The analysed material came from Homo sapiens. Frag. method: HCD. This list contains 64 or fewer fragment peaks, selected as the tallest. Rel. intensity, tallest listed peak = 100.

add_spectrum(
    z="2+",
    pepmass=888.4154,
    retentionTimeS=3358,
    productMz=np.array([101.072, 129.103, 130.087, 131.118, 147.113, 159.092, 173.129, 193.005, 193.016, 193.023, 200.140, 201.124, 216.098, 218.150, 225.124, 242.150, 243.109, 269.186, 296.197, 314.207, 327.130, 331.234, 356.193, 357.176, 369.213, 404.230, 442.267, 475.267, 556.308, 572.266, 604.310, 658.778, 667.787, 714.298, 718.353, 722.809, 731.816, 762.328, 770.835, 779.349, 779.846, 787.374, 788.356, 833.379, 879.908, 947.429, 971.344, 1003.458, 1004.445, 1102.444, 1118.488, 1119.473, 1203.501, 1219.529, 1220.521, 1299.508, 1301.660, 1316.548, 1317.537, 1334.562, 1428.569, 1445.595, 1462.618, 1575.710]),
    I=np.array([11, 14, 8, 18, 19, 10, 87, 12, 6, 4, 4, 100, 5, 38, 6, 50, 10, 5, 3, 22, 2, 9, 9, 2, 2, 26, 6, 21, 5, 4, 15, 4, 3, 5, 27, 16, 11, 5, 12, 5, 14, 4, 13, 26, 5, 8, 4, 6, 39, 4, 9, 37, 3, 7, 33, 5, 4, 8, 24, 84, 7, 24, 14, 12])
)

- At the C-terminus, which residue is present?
  K, lysine.

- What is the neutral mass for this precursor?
  Mass (neutral) 1774.816 Da, computed as (m/z − 1.00728) × 2.

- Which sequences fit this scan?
  #1 TVLQNTDGNN[Deamidated]NEAWAK (prob. 95%)

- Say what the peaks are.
  101.072: imm. Q
129.103: y1-H2O
130.087: y1-NH3
147.113: y1
159.092: imm. W
173.129: a2
200.140: y2-H2O
201.124: b2
216.098: NT internal
218.150: y2
242.150: LQ internal
243.109: QN internal
296.197: b3-H2O
314.207: b3
356.193: LQN internal
404.230: y3
442.267: b4
475.267: y4
556.308: b5
604.310: y5
658.778: y12-H2O++
667.787: y12++
718.353: y6
722.809: y13-H2O++
731.816: y13++
779.349: y14-H2O++
779.846: y14-NH3++
788.356: y14++
833.379: y7
879.908: p-NH3++
947.429: y8
1004.445: y9
1102.444: y10-NH3
1119.473: y10
1203.501: y11-NH3
1220.521: y11
1316.548: y12-H2O
1317.537: y12-NH3
1334.562: y12
1445.595: y13-NH3
1462.618: y13
1575.710: y14

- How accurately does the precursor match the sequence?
  Calculation gives m/z 888.4134, hence an error of +2.3 ppm.